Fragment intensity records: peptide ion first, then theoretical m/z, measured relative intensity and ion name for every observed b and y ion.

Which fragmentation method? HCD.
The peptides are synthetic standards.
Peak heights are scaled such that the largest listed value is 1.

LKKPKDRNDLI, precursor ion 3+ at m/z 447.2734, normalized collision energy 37
<pre>
132.1019:0.54 (y1)
242.1863:0.19 (b2)
360.2129:0.06 (y3)
370.2813:0.04 (b3)
485.7694:0.14 (y8^2)
548.3171:0.37 (b9^2)
549.8170:0.14 (y9^2)
604.8591:0.05 (b10^2)
630.3569:0.15 (y5)
745.3839:0.19 (y6)
873.4789:0.14 (y7)
970.5316:1.00 (y8)
</pre>

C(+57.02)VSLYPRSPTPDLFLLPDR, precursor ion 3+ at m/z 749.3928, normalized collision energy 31
<pre>
175.1190:0.11 (y1)
260.1064:0.27 (b2)
347.1384:0.15 (b3)
387.1987:0.13 (y3)
460.2224:0.02 (b4)
500.2827:0.13 (y4)
543.3031:0.03 (y9^2)
613.3668:0.16 (y5)
623.2858:0.02 (b5)
687.3295:0.01 (b12^2)
743.8716:0.02 (b13^2)
760.4352:0.13 (y6)
763.9199:0.02 (y13^2)
812.4463:0.48 (y14^2)
873.5193:0.12 (y7)
893.9780:0.32 (y15^2)
950.5200:0.17 (y16^2)
979.0162:0.01 (b17^2)
988.5462:0.03 (y8)
994.0360:1.00 (y17^2)
1043.5702:0.03 (y18^2)
1085.5990:0.09 (y9)
1161.5721:0.07 (b10)
1283.6995:0.01 (y11)
1370.7314:0.01 (y12)
1373.6519:0.02 (b12)
1486.7358:0.01 (b13)
</pre>

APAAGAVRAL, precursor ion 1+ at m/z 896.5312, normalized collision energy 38
<pre>
169.0972:0.53 (b2)
203.1390:0.06 (y2)
240.1343:0.91 (b3)
311.1714:0.31 (b4)
359.2401:0.16 (y3)
368.1928:1.00 (b5)
439.2299:0.82 (b6)
458.3085:0.12 (y4)
538.2984:0.32 (b7)
586.3671:0.07 (y6)
657.4042:0.11 (y7)
694.3995:0.50 (b8)
728.4413:0.06 (y8)
765.4366:0.15 (b9)
</pre>

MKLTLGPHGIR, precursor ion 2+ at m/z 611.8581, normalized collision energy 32
<pre>
175.1190:0.17 (y1)
260.1427:0.34 (b2)
318.6824:0.04 (y6^2)
345.2245:0.12 (y3)
373.2268:0.30 (b3)
375.2245:0.04 (y7^2)
425.7483:0.07 (y8^2)
474.2745:0.09 (b4)
482.2903:0.19 (y9^2)
546.3378:0.19 (y10^2)
579.3362:0.35 (y5)
587.3585:0.05 (b5)
636.3576:0.88 (y6)
749.4417:0.48 (y7)
850.4894:1.00 (y8)
963.5734:0.97 (y9)
1048.5972:0.03 (b10)
1091.6683:0.05 (y10)
</pre>

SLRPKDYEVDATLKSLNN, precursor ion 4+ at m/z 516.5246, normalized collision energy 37
<pre>
133.0608:1.00 (y1)
201.1234:0.35 (b2)
247.1037:0.03 (y2)
349.2032:0.10 (b6^2)
357.2245:0.46 (b3)
430.7349:0.16 (b7^2)
430.7455:0.16 (y8^2)
488.2589:0.06 (y9^2)
495.2562:0.42 (b8^2)
544.7904:0.19 (b9^2)
568.6370:0.04 (b15^3)
575.3148:0.12 (y5)
582.3722:0.14 (b5)
602.3038:0.46 (b10^2)
602.3144:0.46 (y11^2)
637.8224:0.08 (b11^2)
644.3459:0.05 (b17^3)
688.3988:0.07 (y6)
697.3992:0.33 (b6)
805.4070:0.06 (y14^2)
860.4625:0.14 (b7)
860.4836:0.14 (y8)
989.5051:0.22 (b8)
1088.5735:0.05 (b9)
1203.6005:0.07 (b10)
1203.6216:0.07 (y11)
</pre>

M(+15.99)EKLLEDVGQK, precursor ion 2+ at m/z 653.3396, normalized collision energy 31
<pre>
147.1128:0.32 (y1)
275.1714:0.10 (y2)
277.0853:0.34 (b2)
332.1928:0.51 (y3)
405.1802:0.21 (b3)
431.2613:1.00 (y4)
438.2126:0.09 (b7^2)
451.2531:0.04 (y8^2)
487.7468:0.03 (b8^2)
515.3006:0.37 (y9^2)
518.2643:0.32 (b4)
546.2882:0.26 (y5)
579.8219:0.05 (y10^2)
631.3484:0.16 (b5)
675.3308:0.43 (y6)
760.3909:0.10 (b6)
788.4149:0.95 (y7)
875.4179:0.47 (b7)
901.4989:0.95 (y8)
974.4863:0.09 (b8)
1029.5939:0.39 (y9)
1031.5078:0.10 (b9)
1158.6365:0.06 (y10)
1159.5664:0.08 (b10)
</pre>

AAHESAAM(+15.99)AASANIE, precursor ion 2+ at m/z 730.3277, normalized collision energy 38
<pre>
143.0815:0.04 (b2)
148.0604:0.19 (y1)
261.1445:0.29 (y2)
280.1404:0.43 (b3)
319.6483:0.05 (b7^2)
375.1874:0.02 (y3)
393.1660:1.00 (b8^2)
409.1830:0.36 (b4)
428.6845:0.60 (b9^2)
464.2031:0.11 (b10^2)
496.2150:0.33 (b5)
507.7191:0.07 (b11^2)
567.2521:0.35 (b6)
638.2892:0.80 (b7)
785.3246:0.65 (b8)
856.3618:0.47 (b9)
927.3989:0.22 (b10)
1014.4309:0.07 (b11)
1085.4680:0.03 (b12)
1199.5110:0.07 (b13)
</pre>

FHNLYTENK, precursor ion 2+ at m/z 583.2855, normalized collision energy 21
<pre>
147.1128:0.05 (y1)
261.1557:0.23 (y2)
285.1346:0.98 (b2)
390.1983:0.04 (y3)
399.1775:0.17 (b3)
491.2460:0.11 (y4)
509.7513:0.62 (y8^2)
512.2616:0.14 (b4)
654.3093:0.18 (y5)
675.3250:0.09 (b5)
767.3934:0.17 (y6)
776.3726:0.04 (b6)
881.4363:1.00 (y7)
905.4152:0.14 (b7)
1018.4952:0.01 (y8)
1019.4581:0.06 (b8)
</pre>

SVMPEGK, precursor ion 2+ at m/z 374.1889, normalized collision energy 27
<pre>
147.1128:0.02 (y1)
187.1077:0.47 (b2)
204.1343:0.26 (y2)
215.6185:0.02 (y4^2)
281.1387:0.06 (y5^2)
318.1482:0.01 (b3)
330.6729:0.01 (y6^2)
333.1768:0.08 (y3)
430.2296:0.83 (y4)
561.2701:1.00 (y5)
660.3385:0.02 (y6)
</pre>

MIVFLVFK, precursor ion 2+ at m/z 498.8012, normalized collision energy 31
<pre>
147.1128:0.25 (y1)
245.1318:0.37 (b2)
294.1812:0.23 (y2)
393.2496:0.12 (y3)
506.3337:0.14 (y4)
653.4021:0.36 (y5)
752.4705:1.00 (y6)
865.5546:0.21 (y7)
</pre>